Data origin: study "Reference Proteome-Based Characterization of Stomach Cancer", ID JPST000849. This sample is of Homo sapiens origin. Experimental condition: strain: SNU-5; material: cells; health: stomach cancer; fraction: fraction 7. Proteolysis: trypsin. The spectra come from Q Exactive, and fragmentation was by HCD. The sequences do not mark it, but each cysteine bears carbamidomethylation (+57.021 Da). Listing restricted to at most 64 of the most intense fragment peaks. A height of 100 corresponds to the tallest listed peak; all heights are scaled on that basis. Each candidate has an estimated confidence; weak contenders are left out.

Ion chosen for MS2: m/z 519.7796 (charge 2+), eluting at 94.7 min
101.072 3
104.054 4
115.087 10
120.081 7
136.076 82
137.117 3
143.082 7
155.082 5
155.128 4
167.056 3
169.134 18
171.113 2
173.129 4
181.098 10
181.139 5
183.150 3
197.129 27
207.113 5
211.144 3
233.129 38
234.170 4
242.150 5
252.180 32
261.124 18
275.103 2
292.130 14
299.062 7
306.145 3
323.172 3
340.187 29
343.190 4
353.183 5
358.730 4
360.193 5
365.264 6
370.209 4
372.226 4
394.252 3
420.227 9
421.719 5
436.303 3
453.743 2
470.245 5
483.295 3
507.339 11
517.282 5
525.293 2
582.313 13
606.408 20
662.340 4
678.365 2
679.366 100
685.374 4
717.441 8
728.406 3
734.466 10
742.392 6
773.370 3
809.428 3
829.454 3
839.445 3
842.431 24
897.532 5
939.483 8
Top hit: VPYPGMVNR[Label:13C(6)]
Est. probability: 99%
Alternative assignments: none found
Elemental formula: C40[13C]6H73N13O12S | Precursor mass error: +2.2 ppm | Explained intensity: 60% | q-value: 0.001 | Stretches of unproven order: V7-N8
Matched peaks: immonium M = 104.054, immonium Y = 136.076, PG internal = 155.082, a2+ = 169.134, y1+ = 181.139, b2+ = 197.129, PY-CO internal = 233.129, PY internal = 261.124, y6++ = 340.187, b3+ = 360.193, y3+ = 394.252, y7++ = 421.719, y8++ = 470.245, y4+ = 525.293, y5+ = 582.313, y6-NH3+ = 662.340, y6+ = 679.366, y7+ = 842.431, y8+ = 939.483